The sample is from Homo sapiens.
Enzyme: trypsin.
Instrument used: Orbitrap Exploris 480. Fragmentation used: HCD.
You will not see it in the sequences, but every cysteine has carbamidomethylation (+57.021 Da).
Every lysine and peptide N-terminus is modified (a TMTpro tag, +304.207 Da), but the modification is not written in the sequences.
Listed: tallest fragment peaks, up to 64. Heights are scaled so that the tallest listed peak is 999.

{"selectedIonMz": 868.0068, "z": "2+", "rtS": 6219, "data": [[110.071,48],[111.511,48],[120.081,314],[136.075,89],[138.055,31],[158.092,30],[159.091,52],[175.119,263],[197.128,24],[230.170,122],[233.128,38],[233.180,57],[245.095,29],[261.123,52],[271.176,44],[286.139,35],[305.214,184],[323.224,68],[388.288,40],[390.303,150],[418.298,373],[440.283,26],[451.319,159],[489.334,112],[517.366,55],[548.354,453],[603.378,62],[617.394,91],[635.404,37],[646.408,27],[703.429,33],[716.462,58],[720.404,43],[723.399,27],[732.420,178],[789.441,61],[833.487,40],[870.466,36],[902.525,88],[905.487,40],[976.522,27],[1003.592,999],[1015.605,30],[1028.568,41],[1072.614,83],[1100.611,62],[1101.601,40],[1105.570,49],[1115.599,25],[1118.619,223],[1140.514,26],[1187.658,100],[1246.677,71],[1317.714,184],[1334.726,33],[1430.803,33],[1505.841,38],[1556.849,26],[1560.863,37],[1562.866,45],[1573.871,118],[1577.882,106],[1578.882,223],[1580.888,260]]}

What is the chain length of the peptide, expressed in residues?
Residue count: 13.

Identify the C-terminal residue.
R, that is, arginine.

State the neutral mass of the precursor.
Neutral mass = 2 × (m/z − 1.00728) = 1733.999 Da.

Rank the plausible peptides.
IAQN(+0.98)GILGDFIIR, probability 99%

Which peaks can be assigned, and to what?
- y1, 175.119
- y4, 548.354
- y6, 720.404
- y7, 833.487
- y9, 1003.592
- y10, 1118.619
- y11, 1246.677
- y12, 1317.714
- b1, 418.298
- b2, 489.334
- b3, 617.394
- b4, 732.420
- b5, 789.441
- b6, 902.525
- b7, 1015.605
- b9, 1187.658
- b10, 1334.726
- y1-NH3, 158.092
- y2-NH3, 271.176
- y10-H2O, 1100.611
- y10-NH3, 1101.601
- a1, 390.303
- internal N(+0.98)GI, 286.139
- immonium F, 120.081
- tag ion, 305.214